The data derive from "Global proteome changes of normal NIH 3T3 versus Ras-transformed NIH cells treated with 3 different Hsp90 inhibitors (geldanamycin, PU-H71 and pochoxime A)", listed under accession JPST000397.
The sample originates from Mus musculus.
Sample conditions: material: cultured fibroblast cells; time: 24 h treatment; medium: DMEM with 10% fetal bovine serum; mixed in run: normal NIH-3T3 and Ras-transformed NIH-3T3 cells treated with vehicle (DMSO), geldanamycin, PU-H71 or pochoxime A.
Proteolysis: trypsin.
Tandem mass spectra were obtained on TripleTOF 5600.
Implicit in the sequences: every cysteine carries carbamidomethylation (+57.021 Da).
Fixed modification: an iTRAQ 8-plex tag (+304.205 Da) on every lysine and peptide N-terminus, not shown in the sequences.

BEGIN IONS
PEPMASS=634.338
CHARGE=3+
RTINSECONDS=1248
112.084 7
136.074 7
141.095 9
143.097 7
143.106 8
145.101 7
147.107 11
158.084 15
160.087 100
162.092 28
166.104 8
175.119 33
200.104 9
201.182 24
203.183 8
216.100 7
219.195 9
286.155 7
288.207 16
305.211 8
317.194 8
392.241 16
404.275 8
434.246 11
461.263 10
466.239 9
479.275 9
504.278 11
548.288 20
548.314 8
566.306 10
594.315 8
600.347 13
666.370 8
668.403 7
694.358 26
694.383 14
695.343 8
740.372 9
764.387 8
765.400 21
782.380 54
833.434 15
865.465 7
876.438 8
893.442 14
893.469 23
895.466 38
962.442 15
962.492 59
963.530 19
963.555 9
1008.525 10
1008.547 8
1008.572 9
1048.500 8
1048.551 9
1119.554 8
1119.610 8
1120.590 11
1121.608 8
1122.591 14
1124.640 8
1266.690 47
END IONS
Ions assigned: 782.380 y6 | 895.466 y7 | 175.119 y1 | 694.358 b4 | 893.469 b6 | 765.400 b5 | 548.288 b3-H2O | 392.241 b1 | 461.263 b2-H2O | 566.306 b3 | 466.239 y3 | 479.275 b2 | 305.211 whole tag | 666.370 a4 | 1008.547 y8 | 876.438 b6-NH3 | 695.343 y5 | 1119.610 b8 | 865.465 a6 | 286.155 y2-NH3 | 136.074 Imm-Y
Peptide call: SSSQAQILSTQYQR
Confidence in the match: high
PTMs: only the fixed ones
Elemental formula: C73[13C]7H133N24[15N]O28
Share of listed intensity explained: 35%
Source protein: Golgb1 protein (Golgb1, B2RWW2)
Location: 2973-2986
Precursor neutral mass: 1899.992 Da
Stretches of unproven order: T10-Q11, Y12-Q13